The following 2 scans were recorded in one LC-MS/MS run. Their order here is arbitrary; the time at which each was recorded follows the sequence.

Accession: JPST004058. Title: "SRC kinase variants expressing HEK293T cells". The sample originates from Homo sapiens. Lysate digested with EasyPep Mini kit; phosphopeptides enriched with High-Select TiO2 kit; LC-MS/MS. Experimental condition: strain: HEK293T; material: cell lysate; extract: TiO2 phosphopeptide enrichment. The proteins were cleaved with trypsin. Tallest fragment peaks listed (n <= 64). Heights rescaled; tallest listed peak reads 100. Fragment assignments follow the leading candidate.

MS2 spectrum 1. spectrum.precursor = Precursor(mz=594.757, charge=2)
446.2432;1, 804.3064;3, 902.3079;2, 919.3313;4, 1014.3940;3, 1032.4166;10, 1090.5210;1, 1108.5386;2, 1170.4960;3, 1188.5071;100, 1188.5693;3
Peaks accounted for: y3 +RDR at 446.24, y5 +Y(ph)D at 804.31, y6 +D at 919.33, y7 +I at 1032.42, b8 at 1014.39, y6-NH3 at 902.31, prec at 1188.51
Rank 1: GVIDY(ph)DRDR, 0.99
Retention time: 17.4 min

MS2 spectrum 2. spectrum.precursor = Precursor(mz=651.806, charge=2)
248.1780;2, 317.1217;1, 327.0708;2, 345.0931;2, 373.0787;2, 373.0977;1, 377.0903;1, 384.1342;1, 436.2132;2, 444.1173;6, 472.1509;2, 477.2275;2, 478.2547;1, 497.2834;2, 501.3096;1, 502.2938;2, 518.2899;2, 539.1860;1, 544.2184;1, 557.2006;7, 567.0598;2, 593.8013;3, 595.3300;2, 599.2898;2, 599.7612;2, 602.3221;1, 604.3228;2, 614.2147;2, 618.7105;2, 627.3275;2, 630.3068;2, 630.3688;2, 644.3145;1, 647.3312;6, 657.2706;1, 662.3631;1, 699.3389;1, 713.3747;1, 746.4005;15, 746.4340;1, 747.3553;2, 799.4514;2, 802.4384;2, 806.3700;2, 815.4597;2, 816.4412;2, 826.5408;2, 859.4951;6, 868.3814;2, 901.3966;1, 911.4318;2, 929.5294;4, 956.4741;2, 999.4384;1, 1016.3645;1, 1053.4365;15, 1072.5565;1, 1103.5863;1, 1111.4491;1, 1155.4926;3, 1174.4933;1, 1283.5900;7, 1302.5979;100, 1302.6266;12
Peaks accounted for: y4 at 518.29, y5 +E at 647.33, y6 +V at 746.40, y7 +I at 859.50, b2 +Y(ph)E at 373.08, b3 +A at 444.12, b4 +I at 557.20, y5-NH3 at 630.31, b4-H2O at 539.19, prec at 1302.60
Rank 1: Y(ph)EAIVEENKK, 0.99
Retention time: 15.9 min